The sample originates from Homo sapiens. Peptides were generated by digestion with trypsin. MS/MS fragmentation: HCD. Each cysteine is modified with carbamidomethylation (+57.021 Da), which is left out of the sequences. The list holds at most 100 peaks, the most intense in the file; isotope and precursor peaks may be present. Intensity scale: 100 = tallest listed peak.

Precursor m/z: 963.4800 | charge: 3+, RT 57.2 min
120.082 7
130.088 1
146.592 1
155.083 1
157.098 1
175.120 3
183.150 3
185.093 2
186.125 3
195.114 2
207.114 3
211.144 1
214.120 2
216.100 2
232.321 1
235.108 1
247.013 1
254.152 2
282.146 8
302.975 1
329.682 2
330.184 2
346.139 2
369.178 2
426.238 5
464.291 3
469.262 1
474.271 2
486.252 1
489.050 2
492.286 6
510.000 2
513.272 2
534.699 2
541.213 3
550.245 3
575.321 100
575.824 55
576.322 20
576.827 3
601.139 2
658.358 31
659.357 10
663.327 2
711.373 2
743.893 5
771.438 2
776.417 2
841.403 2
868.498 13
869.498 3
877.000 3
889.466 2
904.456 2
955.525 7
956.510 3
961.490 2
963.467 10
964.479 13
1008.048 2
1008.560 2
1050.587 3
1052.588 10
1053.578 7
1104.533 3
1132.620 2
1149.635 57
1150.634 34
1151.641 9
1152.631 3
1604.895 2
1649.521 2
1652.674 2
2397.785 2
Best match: QCFSPSLQSFVSSNGLPPSPIPSPTTR 90%
Modified residues: only the fixed ones; Theoretical neutral mass: 2887.4174 Da; Share of listed intensity explained: 78%; From protein: PPP2R1A-PPP2R2A-interacting phosphatase regulator 1 (PABIR1, Q96E09); Location: 155-181
Interpreted peaks: 120.082 = imm F | 157.098 = internal SP-CO | 175.120 = y1+ | 183.150 = internal LP-CO | 185.093 = internal SP | 195.114 = internal PP | 207.114 = internal FS-CO | 211.144 = internal LP | 216.100 = internal QS | 235.108 = internal FS | 282.146 = internal PPS | 329.682 = y6++ | 346.139 = internal SSNG | 426.238 = y8-NH3++ | 469.262 = y9-H2O++ | 474.271 = y4+ | 492.286 = internal PPSPI | 513.272 = internal PSLQS | 575.321 = y11++ | 575.824 = y11++ M+1 | 576.322 = y11++ M+2 | 576.827 = y11++ M+3 | 658.358 = y6+ | 659.357 = y6+ M+1 | 771.438 = y7+ | 868.498 = y8+ | 869.498 = y8+ M+1 | 955.525 = y9+ | 1052.588 = y10+ | 1149.635 = y11+ | 1150.634 = y11+ M+1 | 1151.641 = y11+ M+2